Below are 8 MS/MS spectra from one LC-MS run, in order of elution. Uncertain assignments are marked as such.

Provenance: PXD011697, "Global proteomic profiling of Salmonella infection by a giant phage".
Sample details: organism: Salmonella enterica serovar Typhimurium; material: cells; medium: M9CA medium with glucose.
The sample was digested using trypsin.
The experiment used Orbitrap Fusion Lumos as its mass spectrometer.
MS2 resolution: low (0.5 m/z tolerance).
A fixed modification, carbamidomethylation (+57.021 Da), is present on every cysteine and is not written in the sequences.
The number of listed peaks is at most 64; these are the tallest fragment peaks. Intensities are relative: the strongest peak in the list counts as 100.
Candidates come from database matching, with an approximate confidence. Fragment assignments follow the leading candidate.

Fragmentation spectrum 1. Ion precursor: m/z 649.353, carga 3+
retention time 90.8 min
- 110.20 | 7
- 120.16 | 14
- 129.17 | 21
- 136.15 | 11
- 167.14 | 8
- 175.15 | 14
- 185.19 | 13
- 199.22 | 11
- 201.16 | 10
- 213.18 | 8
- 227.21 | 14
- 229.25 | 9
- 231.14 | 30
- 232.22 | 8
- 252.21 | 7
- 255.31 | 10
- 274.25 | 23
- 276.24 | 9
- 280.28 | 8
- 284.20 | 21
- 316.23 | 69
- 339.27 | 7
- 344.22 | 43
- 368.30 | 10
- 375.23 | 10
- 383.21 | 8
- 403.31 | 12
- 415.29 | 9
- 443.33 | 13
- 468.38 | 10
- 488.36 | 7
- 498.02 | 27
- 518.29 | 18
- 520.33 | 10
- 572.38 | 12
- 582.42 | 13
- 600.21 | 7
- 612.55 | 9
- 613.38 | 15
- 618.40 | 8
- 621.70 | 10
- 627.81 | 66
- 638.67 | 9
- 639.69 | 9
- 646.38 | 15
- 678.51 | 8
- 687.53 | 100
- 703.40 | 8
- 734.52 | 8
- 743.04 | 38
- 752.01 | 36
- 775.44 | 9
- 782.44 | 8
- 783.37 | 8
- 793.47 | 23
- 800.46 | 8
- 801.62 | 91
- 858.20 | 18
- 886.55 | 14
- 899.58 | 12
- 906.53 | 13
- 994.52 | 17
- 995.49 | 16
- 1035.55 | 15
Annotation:
imm F 120.16
y1 175.15
y2 274.25
y3 403.31
y4 518.29
y9++ 582.42
y5 646.38
y11-H2O++ 678.51
y11++ 687.53
y12-H2O++ 743.04
y12++ 752.01
y6-H2O 775.44
b7 783.37
y6 793.47
y13++ 801.62
y14++ 858.20
y15++ or b15++ 886.55
y7 906.53
y8 1035.55
Best candidate: [Carbamyl]-MGLVEPLKELFKDEVR
Estimated probability: 0.80
Runners-up: none

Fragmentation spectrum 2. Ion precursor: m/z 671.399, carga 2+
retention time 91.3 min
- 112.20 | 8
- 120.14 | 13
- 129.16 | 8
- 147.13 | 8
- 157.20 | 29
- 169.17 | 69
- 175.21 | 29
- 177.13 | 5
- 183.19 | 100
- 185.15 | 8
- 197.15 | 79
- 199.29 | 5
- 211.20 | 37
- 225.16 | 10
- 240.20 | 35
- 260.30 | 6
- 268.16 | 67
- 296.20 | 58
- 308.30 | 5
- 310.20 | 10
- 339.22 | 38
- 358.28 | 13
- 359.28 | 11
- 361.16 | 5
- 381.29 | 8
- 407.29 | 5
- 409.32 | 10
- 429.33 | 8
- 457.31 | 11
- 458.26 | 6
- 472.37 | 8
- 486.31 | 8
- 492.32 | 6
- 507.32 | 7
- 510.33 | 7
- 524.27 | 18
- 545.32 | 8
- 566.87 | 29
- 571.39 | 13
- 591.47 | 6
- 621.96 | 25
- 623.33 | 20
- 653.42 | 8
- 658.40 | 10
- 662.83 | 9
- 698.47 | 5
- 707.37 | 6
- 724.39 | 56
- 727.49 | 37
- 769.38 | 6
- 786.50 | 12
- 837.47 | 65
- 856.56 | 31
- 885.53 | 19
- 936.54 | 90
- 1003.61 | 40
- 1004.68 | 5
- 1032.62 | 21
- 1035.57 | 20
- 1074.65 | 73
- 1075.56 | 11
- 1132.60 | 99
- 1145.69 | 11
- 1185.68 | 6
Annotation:
a1 112.20
imm F 120.14
y1-H2O 157.20
y1 175.21
a2 240.20
b2 268.16
b3 339.22
y3 359.28
y4 472.37
b4 486.31
y5 571.39
y6-NH3 653.42
y7 727.49
y8 856.56
y9 1003.61
y9 iso1 1004.68
y10 1074.65
y10 iso1 1075.56
y11-NH3 1185.68
Best candidate: [Delta:H(2)C(2)]-LQAFEGVVIAIR
Estimated probability: 0.90
Runners-up: none
Backbone bonds with an ion: 8 of 11 | Stretches of unproven order: L1-Q2, G6-V7, A10-I11

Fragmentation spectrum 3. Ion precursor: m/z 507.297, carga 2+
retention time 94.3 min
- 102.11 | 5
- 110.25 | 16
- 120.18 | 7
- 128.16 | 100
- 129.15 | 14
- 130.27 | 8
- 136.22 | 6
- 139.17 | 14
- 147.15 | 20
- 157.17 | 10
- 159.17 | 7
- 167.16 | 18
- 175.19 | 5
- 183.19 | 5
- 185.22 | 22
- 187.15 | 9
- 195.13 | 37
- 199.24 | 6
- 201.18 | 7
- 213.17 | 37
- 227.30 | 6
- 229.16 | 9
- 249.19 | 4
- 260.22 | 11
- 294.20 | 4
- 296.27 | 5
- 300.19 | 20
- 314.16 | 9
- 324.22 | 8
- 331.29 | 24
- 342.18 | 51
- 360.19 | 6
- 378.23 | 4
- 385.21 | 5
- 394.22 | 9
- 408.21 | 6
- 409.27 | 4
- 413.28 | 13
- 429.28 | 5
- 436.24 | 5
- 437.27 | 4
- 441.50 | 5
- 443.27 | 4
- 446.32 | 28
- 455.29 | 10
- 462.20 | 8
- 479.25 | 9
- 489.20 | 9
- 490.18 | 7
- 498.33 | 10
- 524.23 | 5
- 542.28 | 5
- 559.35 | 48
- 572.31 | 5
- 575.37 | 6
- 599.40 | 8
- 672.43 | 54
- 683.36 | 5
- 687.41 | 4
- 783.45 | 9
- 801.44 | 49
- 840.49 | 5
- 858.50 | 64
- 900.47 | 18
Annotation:
a1 128.16
y1 147.15
a2 185.22
b2-H2O 195.13
b2 213.17
y2 260.22
a3 314.16
b3-H2O 324.22
y3 331.29
b3 342.18
y4-NH3 429.28
y4 446.32
b4 455.29
precursor-H2O++ 498.33
y5-NH3 542.28
y5 559.35
y6 672.43
b6 683.36
y7-H2O 783.45
y7 801.44
y8-H2O 840.49
y8 858.50
Best candidate: [Acetyl]-LGELLDALK
Estimated probability: 0.80
Runners-up: none

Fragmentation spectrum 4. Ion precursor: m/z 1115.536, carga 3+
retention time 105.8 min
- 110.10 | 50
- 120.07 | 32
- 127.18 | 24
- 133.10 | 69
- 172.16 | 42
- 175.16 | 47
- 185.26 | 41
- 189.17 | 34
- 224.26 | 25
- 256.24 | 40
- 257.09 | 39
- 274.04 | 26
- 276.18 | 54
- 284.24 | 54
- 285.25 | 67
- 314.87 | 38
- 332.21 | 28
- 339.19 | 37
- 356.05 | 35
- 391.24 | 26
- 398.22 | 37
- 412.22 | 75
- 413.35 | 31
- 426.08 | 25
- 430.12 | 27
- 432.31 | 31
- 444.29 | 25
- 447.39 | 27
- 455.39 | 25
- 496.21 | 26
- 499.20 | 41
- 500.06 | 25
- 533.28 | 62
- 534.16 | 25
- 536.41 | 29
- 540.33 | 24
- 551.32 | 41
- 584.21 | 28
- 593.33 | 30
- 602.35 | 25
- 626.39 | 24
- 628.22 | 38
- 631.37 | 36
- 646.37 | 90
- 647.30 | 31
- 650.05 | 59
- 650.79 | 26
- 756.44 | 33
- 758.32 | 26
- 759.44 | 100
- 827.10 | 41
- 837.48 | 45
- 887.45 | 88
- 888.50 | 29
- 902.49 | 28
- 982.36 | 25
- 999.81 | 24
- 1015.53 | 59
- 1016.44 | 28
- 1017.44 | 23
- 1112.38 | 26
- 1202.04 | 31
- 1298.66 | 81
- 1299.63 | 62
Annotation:
imm H 110.10
imm F 120.07
b2 172.16
y1 175.16
b4++ 224.26
b3 332.21
b4-NH3 430.12
y3 432.31
y7++ 444.29
y4 533.28
y5 646.37
y5 iso1 647.30
b13++ 758.32
y6 759.44
y7 887.45
y7 iso1 888.50
y8 1015.53
y8 iso1 1016.44
y10 1298.66
y10 iso1 1299.63
Best candidate: GNCDSEVDQM[Oxidation]LLHFPITAPWQQILTQER picked at isotope +2
Estimated probability: 0.98
Runners-up: none
Backbone bonds with an ion: 12 of 27 | Stretches of unproven order: G1-N2, S5-H13, F14-A18, P19-W20, Q26-E27

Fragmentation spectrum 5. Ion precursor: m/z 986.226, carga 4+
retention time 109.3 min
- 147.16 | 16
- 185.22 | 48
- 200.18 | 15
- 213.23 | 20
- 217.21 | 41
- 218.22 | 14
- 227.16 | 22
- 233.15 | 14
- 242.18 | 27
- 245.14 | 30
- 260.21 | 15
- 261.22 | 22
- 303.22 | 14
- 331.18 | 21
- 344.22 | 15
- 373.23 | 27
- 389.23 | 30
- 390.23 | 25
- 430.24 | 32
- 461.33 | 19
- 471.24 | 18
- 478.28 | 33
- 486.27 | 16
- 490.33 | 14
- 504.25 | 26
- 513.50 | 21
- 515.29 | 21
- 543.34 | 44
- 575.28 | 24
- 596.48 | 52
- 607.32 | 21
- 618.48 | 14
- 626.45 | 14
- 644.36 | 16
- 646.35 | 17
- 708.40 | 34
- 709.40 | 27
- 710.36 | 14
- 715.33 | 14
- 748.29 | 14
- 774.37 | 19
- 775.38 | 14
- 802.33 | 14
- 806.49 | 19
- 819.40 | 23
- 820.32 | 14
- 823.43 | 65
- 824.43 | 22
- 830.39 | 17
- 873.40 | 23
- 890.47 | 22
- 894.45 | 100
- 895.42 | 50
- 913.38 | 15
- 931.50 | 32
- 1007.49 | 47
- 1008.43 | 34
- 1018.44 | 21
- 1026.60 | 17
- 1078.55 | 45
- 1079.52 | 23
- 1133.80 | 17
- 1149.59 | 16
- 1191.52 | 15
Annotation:
y1 147.16
a2 185.22
b2 213.23
y2-H2O 242.18
y2 260.21
b3 373.23
b4 430.24
y3 478.28
y8++ 504.25
a5 515.29
b5 543.34
y10++ 575.28
b11++ 596.48
y4 607.32
b6-H2O 626.45
b6 644.36
y5 708.40
b7 715.33
y6 823.43
y6 iso1 824.43
b8 830.39
y7 894.45
y7 iso1 895.42
b9 931.50
y8 1007.49
y8 iso1 1008.43
b10-H2O 1026.60
y9 1078.55
y9 iso1 1079.52
y20++ 1133.80
y10 1149.59
b11 1191.52
Best candidate: VICGITADTIM[Oxidation]LQPFPEYNAAQVDEAALADTEW[Dioxidation]LK
Estimated probability: 0.90
Runners-up: none
Backbone bonds with an ion: 20 of 34 | Stretches of unproven order: V1-I2, I10-M11, L12-F15, P16-E25

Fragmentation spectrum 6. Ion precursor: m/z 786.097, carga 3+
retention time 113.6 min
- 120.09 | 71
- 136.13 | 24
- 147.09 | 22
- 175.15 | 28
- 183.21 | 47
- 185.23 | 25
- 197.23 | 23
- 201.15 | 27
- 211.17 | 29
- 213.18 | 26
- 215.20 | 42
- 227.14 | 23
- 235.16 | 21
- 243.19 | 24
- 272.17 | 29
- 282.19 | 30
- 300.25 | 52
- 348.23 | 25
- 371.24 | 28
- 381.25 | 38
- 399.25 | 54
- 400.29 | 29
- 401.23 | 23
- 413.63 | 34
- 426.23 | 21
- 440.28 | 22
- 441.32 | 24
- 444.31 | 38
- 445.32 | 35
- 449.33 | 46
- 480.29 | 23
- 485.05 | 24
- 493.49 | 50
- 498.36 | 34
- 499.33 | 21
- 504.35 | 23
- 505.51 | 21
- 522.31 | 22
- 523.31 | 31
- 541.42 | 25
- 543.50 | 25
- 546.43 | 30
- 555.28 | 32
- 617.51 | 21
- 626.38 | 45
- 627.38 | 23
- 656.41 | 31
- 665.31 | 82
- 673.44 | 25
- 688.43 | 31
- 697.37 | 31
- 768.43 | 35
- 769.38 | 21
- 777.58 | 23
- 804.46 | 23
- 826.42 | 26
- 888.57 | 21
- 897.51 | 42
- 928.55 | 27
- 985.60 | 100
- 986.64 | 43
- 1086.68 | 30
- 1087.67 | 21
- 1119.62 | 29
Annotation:
imm F 120.09
y1 147.09
a2 185.23
b2 213.18
y2-NH3 243.19
a3 272.17
b3-H2O 282.19
b3 300.25
y3-NH3 or a4 371.24
b4 399.25
y4 445.32
b5-H2O 480.29
y9++ 493.49
b5 498.36
y5 546.43
b6 555.28
b7 626.38
b7 iso1 627.38
b8 697.37
b9 826.42
y8 888.57
b10 897.51
y9 985.60
y9 iso1 986.64
y10 1086.68
y10 iso1 1087.67
Best candidate: [Delta:H(2)C(2)]-EGSVVGAAEALFLTPQTITGQIK
Estimated probability: 0.90
Runners-up: none
Backbone bonds with an ion: 15 of 22 | Stretches of unproven order: E1-G2, L11-L13, Q16-I18, G20-I22

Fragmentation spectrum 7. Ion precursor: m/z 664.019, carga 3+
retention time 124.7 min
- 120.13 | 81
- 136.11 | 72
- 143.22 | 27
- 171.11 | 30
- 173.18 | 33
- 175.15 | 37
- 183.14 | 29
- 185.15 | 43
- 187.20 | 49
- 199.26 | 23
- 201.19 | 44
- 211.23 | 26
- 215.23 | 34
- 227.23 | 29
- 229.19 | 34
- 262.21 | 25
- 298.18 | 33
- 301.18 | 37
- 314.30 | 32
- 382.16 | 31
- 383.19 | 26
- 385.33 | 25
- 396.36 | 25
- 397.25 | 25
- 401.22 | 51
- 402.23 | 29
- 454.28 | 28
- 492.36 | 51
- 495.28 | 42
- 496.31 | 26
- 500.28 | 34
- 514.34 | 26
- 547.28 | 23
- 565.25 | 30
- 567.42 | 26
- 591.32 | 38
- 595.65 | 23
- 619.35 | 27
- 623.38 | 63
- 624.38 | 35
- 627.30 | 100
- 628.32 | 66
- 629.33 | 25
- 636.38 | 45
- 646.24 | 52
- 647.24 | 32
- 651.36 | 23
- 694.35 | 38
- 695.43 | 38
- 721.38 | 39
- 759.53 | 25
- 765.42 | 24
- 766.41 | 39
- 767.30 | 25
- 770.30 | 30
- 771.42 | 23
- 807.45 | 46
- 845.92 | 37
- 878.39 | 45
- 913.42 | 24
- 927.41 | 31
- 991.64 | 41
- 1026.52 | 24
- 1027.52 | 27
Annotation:
imm F 120.13
y1 175.15
a2 201.19
b2-H2O 211.23
b2 229.19
y4 492.36
b10++ 500.28
b5 514.34
y5 591.32
y7 807.45
y8 878.39
y9 991.64
Best candidate: IDVADVGETVLADTVGFIR
Estimated probability: 0.90
Runners-up: none
Backbone bonds with an ion: 8 of 18 | Stretches of unproven order: I1-D2, V3-D5, V6-V10, D13-T14, G16-I18

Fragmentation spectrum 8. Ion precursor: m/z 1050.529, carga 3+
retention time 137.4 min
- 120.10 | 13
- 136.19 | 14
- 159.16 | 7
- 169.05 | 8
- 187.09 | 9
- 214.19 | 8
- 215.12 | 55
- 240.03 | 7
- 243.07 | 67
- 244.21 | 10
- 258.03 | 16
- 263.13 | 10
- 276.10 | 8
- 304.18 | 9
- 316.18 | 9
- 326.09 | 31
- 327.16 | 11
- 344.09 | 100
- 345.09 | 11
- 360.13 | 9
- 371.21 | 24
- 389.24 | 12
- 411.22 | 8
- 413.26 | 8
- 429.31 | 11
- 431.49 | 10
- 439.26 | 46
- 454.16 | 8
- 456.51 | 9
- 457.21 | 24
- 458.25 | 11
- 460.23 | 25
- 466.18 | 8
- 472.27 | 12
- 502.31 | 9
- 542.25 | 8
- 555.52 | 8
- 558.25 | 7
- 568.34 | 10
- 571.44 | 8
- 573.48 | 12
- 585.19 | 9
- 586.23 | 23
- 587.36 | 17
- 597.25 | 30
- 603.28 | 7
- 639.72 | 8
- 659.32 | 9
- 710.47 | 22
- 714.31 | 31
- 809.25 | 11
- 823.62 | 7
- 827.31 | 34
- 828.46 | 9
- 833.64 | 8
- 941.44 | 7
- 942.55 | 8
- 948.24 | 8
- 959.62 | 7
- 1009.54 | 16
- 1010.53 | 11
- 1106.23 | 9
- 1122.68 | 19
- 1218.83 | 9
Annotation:
a2 215.12
b2 243.07
y2-H2O 258.03
y2 276.10
a3 316.18
b3-H2O 326.09
b3 344.09
y3-H2O 371.21
y3 389.24
b4-H2O 439.26
b4 457.21
y4 460.23
a5 558.25
b5 586.23
y5 597.25
y6 710.47
b6 714.31
y7 823.62
b7 827.31
b7 iso1 828.46
y17++ 948.24
y9 1009.54
y9 iso1 1010.53
y10 1122.68
y22++ 1218.83
Best candidate: [Delta:H(2)C(2)]-SETIEQLIAEDETLDANELGEILHAIEK
Estimated probability: 0.90
Runners-up: none
Backbone bonds with an ion: 15 of 27 | Stretches of unproven order: S1-E2, I8-D11, E12-E18, G20-E21, E27-K28